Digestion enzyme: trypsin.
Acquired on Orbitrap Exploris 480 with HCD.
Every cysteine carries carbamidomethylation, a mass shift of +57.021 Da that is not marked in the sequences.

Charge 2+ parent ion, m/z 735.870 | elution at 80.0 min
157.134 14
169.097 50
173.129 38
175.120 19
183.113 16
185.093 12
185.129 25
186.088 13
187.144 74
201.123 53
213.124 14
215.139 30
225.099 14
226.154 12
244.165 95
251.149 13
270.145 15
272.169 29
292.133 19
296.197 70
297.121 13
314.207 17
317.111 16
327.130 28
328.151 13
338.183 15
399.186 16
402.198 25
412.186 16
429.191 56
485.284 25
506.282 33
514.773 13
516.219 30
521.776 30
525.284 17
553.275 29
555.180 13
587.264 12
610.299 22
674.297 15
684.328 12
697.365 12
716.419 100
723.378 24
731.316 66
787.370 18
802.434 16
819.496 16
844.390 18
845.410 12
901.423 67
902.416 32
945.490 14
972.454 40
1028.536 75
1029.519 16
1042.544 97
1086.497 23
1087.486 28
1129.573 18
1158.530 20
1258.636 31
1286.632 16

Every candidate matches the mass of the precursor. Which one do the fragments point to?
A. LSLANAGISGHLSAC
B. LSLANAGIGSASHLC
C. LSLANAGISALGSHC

Choice B (LSLANAGIGSASHLC). b and y ions matched in the spectrum: 8 for A, 13 for B and 7 for C.

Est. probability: 99%
Fragment ions:
mz,ion
292.13,y2 +LC
429.19,y3 +H
516.22,y4 +S
587.26,y5 +A
674.30,y6 +S
731.32,y7 +G
844.39,y8 +I
901.42,y9 +G
972.45,y10 +A
1086.50,y11 +N
201.12,b2 +LS
314.21,b3 +L
1042.54,b12
183.11,b2-H2O
296.20,b3-H2O
173.13,a2
338.18,int. SHL